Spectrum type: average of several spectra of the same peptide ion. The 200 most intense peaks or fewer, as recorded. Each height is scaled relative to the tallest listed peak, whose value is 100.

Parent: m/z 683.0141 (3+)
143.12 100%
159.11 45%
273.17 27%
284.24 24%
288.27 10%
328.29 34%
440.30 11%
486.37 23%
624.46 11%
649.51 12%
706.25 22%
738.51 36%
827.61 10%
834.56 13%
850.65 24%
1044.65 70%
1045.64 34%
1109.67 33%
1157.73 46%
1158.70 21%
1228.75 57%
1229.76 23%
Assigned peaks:
- a2, 143.12
- y10, 1044.65
- y12, 1228.75
- y11, 1157.73
- y10 13C, 1045.64
- y12 13C, 1229.76
- y14-H2O(3+), 486.37
- y11 13C, 1158.70
- b5-H2O, 440.30
Best candidate: GLDATDM[Oxidation]VALVGSHTIGFAR (60%)

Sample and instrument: Sample organism: Zea mays. The fragmentation method was HCD. MS2 resolution: low (0.5 m/z tolerance).